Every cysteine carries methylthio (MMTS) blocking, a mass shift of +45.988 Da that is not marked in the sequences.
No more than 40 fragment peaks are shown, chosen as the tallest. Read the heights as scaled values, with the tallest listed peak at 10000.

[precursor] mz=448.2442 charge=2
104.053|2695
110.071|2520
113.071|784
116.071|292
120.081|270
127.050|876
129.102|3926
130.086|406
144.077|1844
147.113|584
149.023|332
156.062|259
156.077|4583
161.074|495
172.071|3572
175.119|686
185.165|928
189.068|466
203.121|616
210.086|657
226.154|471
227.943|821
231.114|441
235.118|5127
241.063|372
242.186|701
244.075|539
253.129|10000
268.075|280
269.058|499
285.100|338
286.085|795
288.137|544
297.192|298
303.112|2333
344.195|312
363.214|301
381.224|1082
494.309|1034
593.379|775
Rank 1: NGMVLKPH (prob. 99%)
Formula: C39H66N12O10S | Matched intensity: 76% | Bonds covered: 6 of 7 | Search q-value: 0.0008 | Organism: Homo sapiens | Measured neutral mass: 894.474 Da | Termini: one end was not made by the enzyme
What each peak is:
| m/z | ion |
|---|---|
| 104.053 | M immonium |
| 110.071 | H immonium |
| 144.077 | a2 |
| 156.077 | y1 |
| 161.074 | int. GM-CO |
| 172.071 | b2 |
| 189.068 | int. GM |
| 203.121 | int. MV-CO |
| 226.154 | int. KP |
| 231.114 | int. MV |
| 235.118 | y2-H2O |
| 242.186 | int. LK |
| 253.129 | y2 |
| 285.100 | b3-H2O |
| 286.085 | b3-NH3 |
| 288.137 | int. GMV |
| 297.192 | y5^2 |
| 303.112 | b3 |
| 363.214 | y3-H2O |
| 381.224 | y3 |
| 494.309 | y4 |
| 593.379 | y5 |

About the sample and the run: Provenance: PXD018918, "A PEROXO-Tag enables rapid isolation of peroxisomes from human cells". The sample was obtained from Homo sapiens. Experimental condition: strain: HEK293T; material: whole-cell lysate; extract: none (whole-cell digest); pool: Control-PEROXO and HA-PEROXO cells combined, high pH fractionated. Digested with trypsin. These spectra were measured on Q Exactive HF-X.